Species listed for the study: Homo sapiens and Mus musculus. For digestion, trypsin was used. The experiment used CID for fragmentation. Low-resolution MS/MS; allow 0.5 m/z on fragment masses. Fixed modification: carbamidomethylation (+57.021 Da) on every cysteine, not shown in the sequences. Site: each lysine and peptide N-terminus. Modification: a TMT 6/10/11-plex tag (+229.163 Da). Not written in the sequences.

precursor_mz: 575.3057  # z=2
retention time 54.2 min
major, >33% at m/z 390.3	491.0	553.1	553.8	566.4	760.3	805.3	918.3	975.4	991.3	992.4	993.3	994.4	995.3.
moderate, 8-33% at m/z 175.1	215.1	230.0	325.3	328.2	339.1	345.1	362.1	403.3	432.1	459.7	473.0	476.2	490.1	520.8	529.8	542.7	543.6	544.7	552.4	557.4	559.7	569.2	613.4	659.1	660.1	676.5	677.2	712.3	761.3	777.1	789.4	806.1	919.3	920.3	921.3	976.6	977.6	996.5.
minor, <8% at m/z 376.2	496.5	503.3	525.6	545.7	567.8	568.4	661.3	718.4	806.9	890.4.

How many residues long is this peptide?
It contains 7 residues.

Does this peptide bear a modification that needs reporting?
No, there is none to report.

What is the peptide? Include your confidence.
CTWQLGR
Assignment confidence: 98%
Also possible: none

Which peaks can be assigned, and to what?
{"precursor-H2O 2+": 566.4, "b4": 805.3, "b5": 918.3, "y6": 760.3, "b6": 975.4, "b1": 390.3, "b2": 491.0, "b3": 677.2, "b4 13C": 806.1, "y5 or b3-H2O": 659.1, "y6 13C": 761.3, "y3-NH3": 328.2, "a1": 362.1, "y4 or b2-H2O": 473.0, "y1": 175.1, "b6 13C": 976.6, "y3": 345.1, "b5 13C": 919.3, "y2-NH3": 215.1, "a5": 890.4}

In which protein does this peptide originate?
Cystathionine beta-synthase (CBS, P35520, Homo sapiens), residues 52 to 58 (shared; other genes: 1).

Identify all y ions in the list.
y1, y3 and y6.

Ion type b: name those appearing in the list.
b1, b2, b3, b4, b5 and b6.